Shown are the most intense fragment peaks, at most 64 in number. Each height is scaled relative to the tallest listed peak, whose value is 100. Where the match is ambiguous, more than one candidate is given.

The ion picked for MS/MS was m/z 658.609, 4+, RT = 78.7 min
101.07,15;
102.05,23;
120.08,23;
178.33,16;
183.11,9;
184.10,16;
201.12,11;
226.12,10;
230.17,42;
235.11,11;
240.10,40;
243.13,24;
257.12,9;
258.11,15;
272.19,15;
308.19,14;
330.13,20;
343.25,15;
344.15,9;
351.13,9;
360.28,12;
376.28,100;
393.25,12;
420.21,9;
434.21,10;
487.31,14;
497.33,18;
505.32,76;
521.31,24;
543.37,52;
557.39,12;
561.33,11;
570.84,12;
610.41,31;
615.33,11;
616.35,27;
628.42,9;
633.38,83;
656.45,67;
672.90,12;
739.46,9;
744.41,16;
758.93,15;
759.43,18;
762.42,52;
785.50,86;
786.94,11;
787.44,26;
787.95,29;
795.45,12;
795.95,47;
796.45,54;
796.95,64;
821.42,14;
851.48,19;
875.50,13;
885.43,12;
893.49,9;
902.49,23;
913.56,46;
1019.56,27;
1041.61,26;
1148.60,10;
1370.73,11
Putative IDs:
1. [TMT6plex]-IK[Lactyl]LEQQVDDLEGSLEQEK[TMT6plex]: likely, 75%
What each peak is: immonium Q 101.07, immonium E 102.05, internal-SL-H2O 183.11, internal-SL 201.12, tag ion 230.17, internal-EQ-H2O 240.10, internal-LE 243.13, internal-QQ 257.12, internal-EQ 258.11, b2++ 272.19, y3-H2O++ 308.19, internal-VDD 330.13, b1+ 343.25, internal-DDL 344.15, y1+ 376.28, b4++ 393.25, y2-H2O+ 487.31, y2+ 505.32, b6++ 521.31, b2+ 543.37, b7++ 570.84, y3-NH3+ 616.35, y3+ 633.38, b3+ 656.45, y4-H2O+ 744.41, y4+ 762.42, b4+ 785.50, y5+ 875.50, b5+ 913.56, y7+ 1019.56, b6+ 1041.61, y8+ 1148.60, b9+ 1370.73

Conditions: Biological source: Mus musculus. Recorded for this sample: strain: C57BL/6J; material: quadriceps muscle; extract: TiO2 phosphopeptide enrichment (acetyl-lysine flow-through); sex: male; mixed groups: young, aged, aged + Corylin, pooled reference. The sample was digested using trypsin. MS/MS acquired on Orbitrap Fusion Lumos.